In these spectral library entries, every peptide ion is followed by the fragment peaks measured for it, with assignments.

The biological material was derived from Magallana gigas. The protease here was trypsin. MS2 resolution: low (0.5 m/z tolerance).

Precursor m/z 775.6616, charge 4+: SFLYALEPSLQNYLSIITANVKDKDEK
(348.37,2)
(537.39,1)
(564.33,3) b5-H2O+
(565.37,1) b5-H2O+ 13C
(582.35,3) b5+
(590.29,1)
(650.41,1)
(654.79,2)
(660.64,1)
(677.42,3) b6-H2O+
(678.43,2)
(686.60,1)
(687.60,1)
(693.80,1)
(695.38,6) b6+
(696.44,2) b6+ 13C
(698.44,2)
(705.16,2)
(717.67,3)
(721.59,1)
(727.75,1)
(731.18,5) y13++
(732.65,1)
(747.01,1)
(749.89,3)
(753.31,2)
(753.93,3)
(754.60,4)
(757.55,1)
(758.44,2)
(759.81,100) y20+++
(761.13,2)
(762.22,2)
(763.16,2)
(764.02,2)
(787.66,3) y14++
(788.59,1)
(791.13,3)
(796.77,16) y21-H2O+++ or y21-NH3+++
(797.58,3)
(802.63,13) y21+++
(803.40,5)
(806.41,2) b7-H2O+
(807.42,1) b7-H2O+ 13C
(824.43,8) b7+
(825.49,4) b7+ 13C
(826.75,1)
(828.63,1)
(834.67,1)
(840.55,9) y22+++
(841.32,2)
(856.36,1)
(857.38,1)
(858.55,1)
(861.60,1)
(864.18,10) b15++ or y23+++
(864.97,2)
(867.56,1)
(869.58,2)
(870.78,1)
(871.71,1)
(876.97,1)
(882.15,1)
(883.84,2)
(884.64,6)
(892.10,1)
(895.66,1)
(898.69,1)
(904.29,1)
(908.64,2)
(912.67,1)
(914.16,1)
(916.53,1)
(918.26,9) y24+++
(918.92,10)
(926.25,7) y16++
(927.22,4)
(937.20,1)
(941.85,4)
(942.79,4)
(945.18,1)
(950.13,2)
(956.19,13) y25+++
(956.97,4)
(958.22,1)
(981.87,2)
(984.36,1)
(990.27,11) y17++
(991.23,4)
(1001.21,2)
(1002.75,1)
(1040.65,1)
(1046.84,2)
(1057.37,2)
(1089.84,1)
(1090.68,2)
(1129.77,2)
(1130.77,1)
(1138.89,16) y20++
(1139.69,8)
Estimated probability: 0.99

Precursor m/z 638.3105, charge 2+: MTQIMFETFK
(244.23,4)
(343.30,7)
(361.31,12) b3+
(395.24,8) y3+
(446.35,6) a4+
(474.31,14) b4+
(475.29,4) b4+ 13C
(513.50,24) y8-H2O++
(514.35,5)
(522.44,20) y8++
(523.36,4)
(524.35,14) y4+
(525.43,6) y4+ 13C
(560.22,4)
(566.58,4)
(570.50,5)
(571.42,19)
(572.73,9)
(573.42,5)
(576.42,10)
(577.54,5)
(588.36,4) b5-NH3+
(594.38,6)
(600.52,6)
(603.36,5)
(604.35,6)
(605.41,13) b5+
(606.41,6) b5+ 13C
(607.48,5)
(610.68,6)
(611.59,5)
(612.52,6)
(616.97,4)
(617.58,12)
(620.65,16)
(621.38,9)
(622.29,6)
(623.29,4)
(625.59,18)
(626.71,10)
(627.62,7)
(629.57,100) precursor-H2O++
(630.54,16)
(671.42,30) y5+
(672.44,12) y5+ 13C
(675.41,4)
(692.45,5)
(695.45,4)
(700.37,4)
(709.20,4)
(729.16,4)
(732.48,25)
(733.46,10)
(734.71,5)
(735.68,15)
(736.83,6)
(737.43,4)
(740.21,8)
(741.06,5)
(744.79,5)
(748.94,4)
(752.27,22) b6+
(753.41,6) b6+ 13C
(754.68,4)
(755.48,42)
(758.92,31)
(759.60,28)
(761.47,15)
(769.12,4)
(769.90,7)
(770.53,7)
(773.16,6)
(774.09,4)
(775.30,13)
(778.69,4)
(788.42,4)
(795.63,4)
(801.55,4)
(802.44,45) y6+
(803.42,22) y6+ 13C
(806.72,4)
(818.21,8)
(819.22,4)
(833.76,19)
(844.71,8)
(850.62,4)
(851.51,4)
(881.36,6) b7+
(882.25,5)
(883.13,4)
(900.61,4)
(906.30,7)
(915.46,33) y7+
(916.45,17) y7+ 13C
(917.46,4)
(925.53,15)
(1043.51,19) y8+
(1044.51,8) y8+ 13C
(1046.53,4)
(1144.61,4) y9+
Estimated probability: 0.99

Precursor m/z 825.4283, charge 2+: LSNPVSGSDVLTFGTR
(333.29,11) y3+
(476.36,9)
(480.39,23) y4+
(511.36,12) b5+
(580.43,15)
(581.32,43) y5+
(582.26,12) y5+ 13C
(659.69,16)
(668.56,100) y13++
(694.42,31) y6+
(695.49,11) y6+ 13C
(700.35,12)
(701.34,15)
(702.53,11)
(711.10,13)
(716.60,17)
(717.51,11)
(724.52,10)
(725.57,53) y14++
(738.02,12)
(739.13,16)
(740.15,14)
(748.78,28)
(753.68,17)
(754.50,20)
(772.16,12)
(776.98,11)
(781.66,11)
(782.52,20)
(783.32,9)
(786.40,14)
(788.22,10)
(789.35,10)
(790.19,15)
(791.29,11)
(792.37,13)
(793.37,36) y7+
(794.47,10) y7+ 13C
(795.39,21)
(797.51,16)
(798.73,29)
(800.66,16)
(801.55,10)
(803.53,20)
(804.55,15)
(805.75,12)
(806.87,22)
(807.68,50)
(808.60,20)
(809.67,16)
(812.59,13)
(813.28,32)
(814.12,14)
(815.34,19)
(816.25,45) precursor-H2O++
(816.99,13)
(858.56,14)
(861.18,16)
(862.25,14)
(871.76,12)
(873.52,9)
(896.44,10)
(908.45,24) y8+
(909.55,11) y8+ 13C
(927.87,24)
(928.51,13)
(942.78,45)
(943.71,27)
(956.60,13)
(957.59,15)
(958.60,14)
(959.52,10)
(980.43,10)
(985.66,39)
(992.31,10)
(995.49,15) y9+
(1016.51,17)
(1032.75,10)
(1033.46,11)
(1034.59,14)
(1051.53,13) b11-H2O+
(1052.53,62) y10+
(1053.51,29) y10+ 13C
(1069.51,14) b11+
(1073.72,15)
(1114.53,11)
(1115.44,14)
(1116.38,19)
(1117.36,11)
(1121.68,13)
(1122.73,24)
(1129.84,14)
(1130.73,31)
(1131.62,16)
(1139.53,66) y11+
(1140.53,35) y11+ 13C
(1192.79,13)
(1317.64,10) b13+
(1335.68,45) y13+
(1336.68,19) y13+ 13C
Estimated probability: 0.99

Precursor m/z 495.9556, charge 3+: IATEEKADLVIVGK
(169.15,2)
(185.16,5) b2+
(217.17,4)
(230.18,7)
(245.16,6)
(289.32,3)
(303.31,3)
(344.29,3)
(376.27,5)
(380.03,2)
(411.36,4)
(416.37,8) y4+
(417.31,2) y4+ 13C
(421.05,4)
(428.88,20)
(430.16,2)
(434.79,4)
(439.48,2)
(447.12,23)
(448.10,3)
(452.16,8)
(452.85,5)
(458.90,2)
(463.61,2)
(467.47,2)
(468.29,19)
(471.63,2)
(472.62,2)
(473.49,3)
(474.75,4)
(475.78,10)
(476.46,2)
(477.63,8)
(478.43,7)
(479.38,4)
(484.06,13)
(484.77,3)
(486.69,12) b9++
(487.42,11)
(488.43,4)
(490.11,40) precursor-H2O+++
(511.98,2)
(512.92,2)
(515.22,8) y5+
(516.28,3) y5+ 13C
(526.60,6)
(527.43,4)
(532.95,2)
(536.14,7)
(536.99,6)
(544.39,5)
(560.45,2)
(561.95,2)
(564.73,5)
(567.85,2)
(569.52,2)
(573.95,2)
(577.22,8)
(583.24,2)
(585.57,7)
(591.62,8)
(592.62,3)
(597.60,2)
(601.05,8)
(602.06,2)
(604.10,2)
(607.54,3)
(611.45,3)
(615.46,4)
(623.88,13)
(628.43,3) y6+
(629.62,4)
(630.65,2)
(633.50,2)
(635.56,2)
(642.38,2)
(647.35,9)
(648.46,2)
(651.58,100) y12++
(652.41,10)
(656.61,2)
(678.14,24)
(678.89,3)
(687.13,22) y13++
(687.94,3)
(693.44,4)
(708.34,3)
(709.41,2)
(721.35,2)
(743.46,2)
(746.47,12)
(747.42,5)
(752.45,2)
(753.49,3)
(761.43,17)
(762.45,6)
(776.49,2)
(777.54,2)
(790.48,5)
(791.44,2)
Estimated probability: 0.99

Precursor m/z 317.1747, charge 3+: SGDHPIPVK
(117.16,3)
(120.20,3)
(129.22,6)
(130.21,4)
(145.14,6) b2+
(147.18,7) y1+
(172.22,3)
(173.55,2)
(175.21,2)
(183.23,3)
(185.16,3)
(186.62,6)
(199.22,4)
(201.20,15)
(202.20,3)
(211.18,3)
(215.21,2)
(219.45,3)
(229.23,10)
(230.23,3)
(244.30,3)
(253.23,4)
(257.22,2)
(258.41,4)
(271.40,2)
(272.47,3)
(273.36,2)
(275.29,2)
(276.23,2)
(277.40,51) y5++
(281.31,10)
(282.30,5)
(284.37,3)
(288.43,4)
(289.40,6)
(290.40,46)
(292.45,3)
(293.54,5)
(294.65,3)
(295.80,23)
(296.54,11)
(298.31,7)
(299.32,11)
(300.42,5)
(301.35,5)
(302.10,6)
(304.63,25) b6++
(305.49,8)
(306.44,3)
(307.60,10)
(308.41,10)
(310.42,26)
(311.27,13)
(338.61,3)
(339.44,3)
(340.65,3)
(343.38,28) y3+
(344.31,4)
(345.71,6)
(346.39,3)
(351.10,19)
(351.90,14)
(352.75,9)
(353.40,5)
(359.97,55)
(360.96,10)
(365.37,4)
(369.23,6)
(371.41,5)
(372.35,8)
(373.38,4)
(379.14,5)
(380.45,2)
(381.48,2)
(383.63,3)
(384.53,2)
(385.38,2)
(387.38,2)
(388.40,5)
(390.48,3)
(393.93,18)
(394.85,2)
(397.23,12) b4+
(400.68,8)
(401.54,7)
(402.38,4)
(403.38,61) y7++
(409.88,5)
(410.96,16)
(411.93,2)
(416.43,3)
(417.47,3)
(418.50,2)
(421.51,4)
(422.85,13)
(431.86,100) y8++
(439.34,3)
(446.41,8)
(553.35,8) y5+
(607.27,4) b6+
Estimated probability: 0.99